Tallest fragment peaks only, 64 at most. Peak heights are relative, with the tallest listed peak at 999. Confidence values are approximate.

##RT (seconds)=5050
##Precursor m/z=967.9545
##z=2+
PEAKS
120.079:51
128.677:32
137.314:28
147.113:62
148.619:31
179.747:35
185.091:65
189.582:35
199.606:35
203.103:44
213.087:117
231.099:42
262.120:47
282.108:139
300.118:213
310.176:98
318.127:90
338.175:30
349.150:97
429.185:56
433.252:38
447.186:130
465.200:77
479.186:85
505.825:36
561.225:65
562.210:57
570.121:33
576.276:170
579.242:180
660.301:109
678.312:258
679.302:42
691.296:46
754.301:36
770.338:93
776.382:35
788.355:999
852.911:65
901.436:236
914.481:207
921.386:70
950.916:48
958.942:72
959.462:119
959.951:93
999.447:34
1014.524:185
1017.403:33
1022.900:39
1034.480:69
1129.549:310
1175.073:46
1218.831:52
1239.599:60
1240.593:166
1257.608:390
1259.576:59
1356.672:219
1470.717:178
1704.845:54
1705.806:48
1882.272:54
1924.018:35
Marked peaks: 147.113 = y1 +K, 310.176 = y2 +Y, 576.276 = y4 +HE, 691.296 = y5 +D, 788.355 = y6 +P, 901.436 = y7 +L, 1014.524 = y8 +L, 1129.549 = y9 +D, 1257.608 = y10 +Q, 1356.672 = y11 +V, 1470.717 = y12 +N, 1704.845 = y14 +SF, 852.911 = y14++, 231.099 = b2 +(+42.01)-ST, 318.127 = b3 +S, 465.200 = b4 +F, 579.242 = b5 +N, 678.312 = b6 +V, 921.386 = b8 +QD, 1034.480 = b9 +L, 770.338 = y6-H2O, 1239.599 = y10-H2O, 1240.593 = y10-NH3, 213.087 = b2-H2O, 300.118 = b3-H2O, 447.186 = b4-H2O, 561.225 = b5-H2O, 562.210 = b5-NH3, 660.301 = b6-H2O, 203.103 = a2, 958.942 = prec-H2O++, 959.462 = prec-NH3++, 262.120 = internal FN, 349.150 = internal SFN, 479.186 = internal PDHE, 120.079 = imm(F)
Match: (+42.01)-STSFNVQDLLPDHEYK
Probability correct: 0.90
Formula: C86H127N21O30
Mass error: -5.8 ppm
Bond coverage: 13 of 15
Source protein: Myosin light chain kinase, smooth muscle (MYLK, Q15746)
Position in protein: 1386-1401
Species: Homo sapiens
Neutral mass: 1933.894 Da
Stretches of unproven order: S1-T2, H13-E14

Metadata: Species: Homo sapiens. Proteins were digested with trypsin. The fragments were produced by HCD.